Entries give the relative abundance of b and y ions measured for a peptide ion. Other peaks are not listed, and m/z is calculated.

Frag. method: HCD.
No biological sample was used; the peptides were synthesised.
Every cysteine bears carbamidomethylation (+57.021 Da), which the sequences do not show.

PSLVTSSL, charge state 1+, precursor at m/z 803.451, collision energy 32
185.092 ... 26 "b2"
219.134 ... 7 "y2"
298.176 ... 100 "b3"
306.166 ... 4 "y3"
397.245 ... 46 "b4"
407.214 ... 5 "y4"
498.292 ... 13 "b5"
506.282 ... 5 "y5"
585.324 ... 6 "b6"
672.356 ... 5 "b7"

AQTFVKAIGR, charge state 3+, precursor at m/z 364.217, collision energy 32
175.119 ... 21 "y1"
200.103 ... 15 "b2"
232.140 ... 24 "y2"
272.682 ... 15 "y5²⁺"
301.151 ... 2 "b3"
322.216 ... 8 "y6²⁺"
345.224 ... 32 "y3"
395.750 ... 10 "y7²⁺"
416.262 ... 100 "y4"
446.274 ... 11 "y8²⁺"
510.303 ... 2 "y9²⁺"
544.357 ... 98 "y5"
643.425 ... 50 "y6"
790.493 ... 11 "y7"
891.541 ... 1 "y8"

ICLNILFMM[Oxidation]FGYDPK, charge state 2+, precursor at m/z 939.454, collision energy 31
147.113 ... 9 "y1"
244.166 ... 82 "y2"
274.122 ... 100 "b2"
359.193 ... 10 "y3"
387.206 ... 23 "b3"
501.249 ... 53 "b4"
522.256 ... 6 "y4"
579.277 ... 15 "y5"
614.333 ... 29 "b5"
726.346 ... 13 "y6"
873.381 ... 10 "y7"
1004.422 ... 13 "y8"
1151.490 ... 25 "y9"
1264.574 ... 27 "y10"
1377.658 ... 3 "y11"
1491.701 ... 5 "y12"
1604.785 ... 3 "y13"

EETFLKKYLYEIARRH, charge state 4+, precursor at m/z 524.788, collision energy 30
156.077 ... 1 "y1"
259.092 ... 2 "b2"
326.704 ... 3 "y5²⁺"
391.225 ... 2 "y6²⁺"
407.556 ... 1 "y9³⁺"
450.254 ... 3 "y10³⁺"
472.757 ... 17 "y7²⁺"
492.953 ... 8 "y11³⁺"
520.277 ... 100 "b8²⁺"
529.299 ... 17 "y8²⁺"
530.647 ... 13 "y12³⁺"
579.670 ... 14 "y13³⁺"
610.830 ... 17 "y9²⁺"
613.353 ... 29 "y14³⁺"
647.691 ... 11 "b15³⁺"
656.367 ... 4 "y15³⁺"
674.878 ... 11 "y10²⁺"
738.925 ... 5 "y11²⁺"
795.467 ... 2 "y12²⁺"

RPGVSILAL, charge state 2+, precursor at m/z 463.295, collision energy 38
132.102 ... 57 "y1"
203.139 ... 36 "y2"
254.161 ... 3 "b2"
305.687 ... 2 "b6²⁺"
362.229 ... 2 "b7²⁺"
410.251 ... 3 "b4"
497.283 ... 39 "b5"
610.367 ... 100 "b6"
723.451 ... 60 "b7"
794.488 ... 20 "b8"

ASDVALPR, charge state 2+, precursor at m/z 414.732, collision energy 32
159.076 ... 15 "b2"
175.119 ... 8 "y1"
272.172 ... 21 "y2"
274.103 ... 23 "b3"
278.184 ... 1 "y5²⁺"
373.172 ... 3 "b4"
385.256 ... 22 "y3"
456.293 ... 100 "y4"
555.361 ... 39 "y5"
670.388 ... 40 "y6"
757.420 ... 9 "y7"

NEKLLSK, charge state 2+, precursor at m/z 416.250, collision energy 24
147.113 ... 30 "y1"
234.145 ... 47 "y2"
244.093 ... 35 "b2"
294.708 ... 5 "y5²⁺"
347.229 ... 26 "y3"
359.229 ... 25 "y6²⁺"
372.188 ... 6 "b3"
460.313 ... 46 "y4"
485.272 ... 18 "b4"
588.408 ... 100 "y5"
598.356 ... 22 "b5"
685.388 ... 17 "b6"
717.451 ... 47 "y6"

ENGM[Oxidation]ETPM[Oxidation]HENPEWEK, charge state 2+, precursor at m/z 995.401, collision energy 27
276.155 ... 23 "y2"
462.235 ... 38 "y3"
577.192 ... 15 "b5"
678.240 ... 23 "b6"
688.330 ... 46 "y5"
707.309 ... 15 "y11²⁺"
802.373 ... 38 "y6"
857.827 ... 15 "b14²⁺"
873.859 ... 31 "y14²⁺"
930.880 ... 31 "y15²⁺"
931.416 ... 77 "y7"
1068.474 ... 23 "y8"
1302.473 ... 31 "b11"
1312.563 ... 100 "y10"
1413.610 ... 23 "y11"
1528.568 ... 15 "b13"

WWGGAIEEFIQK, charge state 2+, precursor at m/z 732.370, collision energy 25
147.113 ... 5 "y1"
275.171 ... 6 "y2"
373.166 ... 29 "b2"
388.255 ... 4 "y3"
430.187 ... 4 "b3"
487.209 ... 2 "b4"
535.324 ... 7 "y4"
558.246 ... 4 "b5"
639.330 ... 9 "y11²⁺"
664.366 ... 8 "y5"
671.330 ... 3 "b6"
793.409 ... 22 "y6"
800.373 ... 1 "b7"
906.493 ... 14 "y7"
977.530 ... 5 "y8"
1034.552 ... 11 "y9"
1076.484 ... 2 "b9"
1091.573 ... 100 "y10"
1277.652 ... 11 "y11"
1317.626 ... 7 "b11"

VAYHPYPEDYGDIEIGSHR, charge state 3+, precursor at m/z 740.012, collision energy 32
171.113 ... 5 "b2"
175.119 ... 23 "y1"
200.109 ... 2 "y3²⁺"
228.619 ... 3 "y4²⁺"
285.161 ... 7 "y5²⁺"
312.178 ... 5 "y2"
399.210 ... 10 "y3"
406.225 ... 4 "y7²⁺"
456.231 ... 90 "y4"
471.235 ... 30 "b4"
492.249 ... 4 "y9²⁺"
536.740 ... 10 "b9²⁺"
568.288 ... 3 "b5"
569.315 ... 82 "y5"
573.781 ... 4 "y10²⁺"
631.294 ... 2 "y11²⁺"
698.358 ... 100 "y6"
704.296 ... 9 "b12²⁺"
731.351 ... 42 "b6"
744.342 ... 28 "y13²⁺"
811.442 ... 35 "y7"
874.400 ... 12 "y15²⁺"
926.469 ... 23 "y8"
957.446 ... 12 "b8"
983.490 ... 38 "y9"
1072.473 ... 54 "b9"
1146.554 ... 10 "y10"
1235.537 ... 4 "b10"
1261.581 ... 5 "y11"
1407.585 ... 34 "b12"
1487.676 ... 4 "y13"

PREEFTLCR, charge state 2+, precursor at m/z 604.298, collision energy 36
175.119 ... 100 "y1"
254.161 ... 30 "b2"
512.246 ... 27 "b4"
549.281 ... 11 "y4"
555.772 ... 10 "y8²⁺"
659.315 ... 10 "b5"
696.350 ... 50 "y5"
760.362 ... 34 "b6"
825.392 ... 41 "y6"
873.446 ... 42 "b7"
954.435 ... 72 "y7"

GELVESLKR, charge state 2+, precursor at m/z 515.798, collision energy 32
175.119 ... 13 "y1"
187.071 ... 35 "b2"
300.155 ... 40 "b3"
303.214 ... 4 "y2"
316.690 ... 2 "y5²⁺"
366.224 ... 14 "y6²⁺"
399.224 ... 4 "b4"
416.298 ... 5 "y3"
422.766 ... 25 "y7²⁺"
487.287 ... 3 "y8²⁺"
503.330 ... 35 "y4"
632.373 ... 100 "y5"
731.441 ... 70 "y6"
844.525 ... 29 "y7"

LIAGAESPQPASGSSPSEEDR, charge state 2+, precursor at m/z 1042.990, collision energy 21
175.119 ... 8 "y1"
227.175 ... 4 "b2"
290.146 ... 7 "y2"
298.213 ... 3 "b3"
355.234 ... 2 "b4"
419.188 ... 8 "y3"
426.271 ... 11 "b5"
548.231 ... 3 "y4"
555.314 ... 36 "b6"
635.263 ... 2 "y5"
642.346 ... 60 "b7"
722.321 ... 14 "y14²⁺"
732.316 ... 48 "y6"
739.398 ... 4 "b8"
765.837 ... 15 "y15²⁺"
819.348 ... 21 "y7"
830.358 ... 6 "y16²⁺"
865.877 ... 8 "y17²⁺"
867.457 ... 74 "b9"
894.388 ... 42 "y18²⁺"
906.380 ... 8 "y8"
929.906 ... 87 "y19²⁺"
963.401 ... 29 "y9"
986.448 ... 3 "y20²⁺"
1035.547 ... 24 "b11"
1050.433 ... 34 "y10"
1121.471 ... 3 "y11"
1122.579 ... 17 "b12"
1179.600 ... 5 "b13"
1218.523 ... 100 "y12"
1266.632 ... 11 "b14"
1346.582 ... 4 "y13"
1353.664 ... 21 "b15"
1443.635 ... 81 "y14"
1530.667 ... 37 "y15"
1659.709 ... 12 "y16"
1666.792 ... 2 "b18"
1730.746 ... 2 "y17"
1787.768 ... 2 "y18"
1795.834 ... 2 "b19"
1858.805 ... 2 "y19"
1910.861 ... 3 "b20"